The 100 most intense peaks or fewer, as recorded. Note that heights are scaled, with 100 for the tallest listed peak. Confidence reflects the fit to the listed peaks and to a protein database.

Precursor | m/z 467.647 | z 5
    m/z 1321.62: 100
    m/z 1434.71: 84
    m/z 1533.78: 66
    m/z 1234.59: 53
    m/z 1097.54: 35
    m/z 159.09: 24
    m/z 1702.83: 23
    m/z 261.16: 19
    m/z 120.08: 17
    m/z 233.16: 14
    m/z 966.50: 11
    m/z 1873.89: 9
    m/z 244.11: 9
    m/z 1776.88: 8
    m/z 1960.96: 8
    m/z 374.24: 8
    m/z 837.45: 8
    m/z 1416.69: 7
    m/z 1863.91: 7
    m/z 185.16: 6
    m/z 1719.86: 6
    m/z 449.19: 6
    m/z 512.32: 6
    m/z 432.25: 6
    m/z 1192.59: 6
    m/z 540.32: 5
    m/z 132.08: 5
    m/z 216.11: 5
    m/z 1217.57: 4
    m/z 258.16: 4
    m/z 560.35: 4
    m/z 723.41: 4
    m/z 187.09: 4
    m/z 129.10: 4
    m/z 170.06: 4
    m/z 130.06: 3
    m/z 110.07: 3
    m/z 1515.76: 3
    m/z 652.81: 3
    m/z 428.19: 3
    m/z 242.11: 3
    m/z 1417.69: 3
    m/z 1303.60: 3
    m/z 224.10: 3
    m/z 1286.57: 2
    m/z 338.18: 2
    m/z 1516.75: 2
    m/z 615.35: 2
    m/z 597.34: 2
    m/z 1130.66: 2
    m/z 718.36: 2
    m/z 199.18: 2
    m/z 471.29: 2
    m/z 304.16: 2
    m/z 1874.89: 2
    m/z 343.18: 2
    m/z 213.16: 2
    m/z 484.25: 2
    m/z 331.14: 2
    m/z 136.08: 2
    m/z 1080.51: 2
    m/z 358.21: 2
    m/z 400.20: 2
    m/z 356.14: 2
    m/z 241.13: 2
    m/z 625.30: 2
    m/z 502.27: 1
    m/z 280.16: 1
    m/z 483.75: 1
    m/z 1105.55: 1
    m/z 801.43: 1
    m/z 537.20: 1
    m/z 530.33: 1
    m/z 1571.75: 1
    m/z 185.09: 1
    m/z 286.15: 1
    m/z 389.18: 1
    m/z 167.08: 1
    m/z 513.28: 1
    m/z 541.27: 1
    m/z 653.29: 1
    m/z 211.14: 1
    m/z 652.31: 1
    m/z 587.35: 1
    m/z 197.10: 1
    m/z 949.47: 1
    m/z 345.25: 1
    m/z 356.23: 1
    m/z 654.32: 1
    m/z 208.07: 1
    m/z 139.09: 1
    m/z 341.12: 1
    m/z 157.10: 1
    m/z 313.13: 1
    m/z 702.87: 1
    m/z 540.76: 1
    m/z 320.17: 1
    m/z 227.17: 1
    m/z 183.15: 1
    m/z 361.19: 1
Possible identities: {"FLLPSGWVLSHMENYKKRE": 0.99}
Modifications: none | Intensity explained: 87% | Bonds covered: 16 of 18 | Species: Bos taurus | Order not fixed by the main ion series: F1-L2, R18-E19
Peak assignments: 304.16 y2 +RE, 432.25 y3 +K, 560.35 y4 +K, 723.41 y5 +Y, 837.45 y6 +N, 966.50 y7 +E, 483.75 y7++, 1097.54 y8 +M, 1234.59 y9 +H, 1321.62 y10 +S, 1434.71 y11 +L, 1533.78 y12 +V, 1719.86 y13 +W, 1776.88 y14 +G, 1863.91 y15 +S, 1960.96 y16 +P, 654.32 y16+++, 261.16 b2 +FL, 374.24 b3 +L, 471.29 b4 +P, 615.35 b6 +SG, 801.43 b7 +W, 949.47 y7-NH3, 1080.51 y8-NH3, 540.76 y8-NH3++, 1217.57 y9-NH3, 652.31 y10-H2O++, 652.81 y10-NH3++, 1416.69 y11-H2O, 1515.76 y12-H2O, 1702.83 y13-NH3, 356.23 b3-H2O, 540.32 b5-H2O, 597.34 b6-H2O, 233.16 a2, 587.35 a6, 157.10 int PS-CO, 167.08 int PS-H2O, 183.15 int LP-CO, 185.09 int PS, 185.16 int VL-CO, 199.18 int LL-CO, 211.14 int LP, 213.16 int VL, 216.11 int GW-CO, 224.10 int PSG-H2O, 227.17 int LL, 242.11 int PSG, 244.11 int GW, 258.16 int WV-CO, 286.15 int WV, 313.13 int SGW-H2O, 320.17 int LSH-H2O, 331.14 int SGW, 338.18 int LSH, 343.18 int GWV, 356.14 int SHM, 428.19 int PSGW, 110.07 imm H, 120.08 imm F, 136.08 imm Y, 159.09 imm W, 1417.69 y11-H2O M+1

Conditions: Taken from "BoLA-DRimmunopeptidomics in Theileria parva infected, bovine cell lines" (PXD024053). The sample originates from Bos taurus. The peptides went into the measurement without being digested by a protease.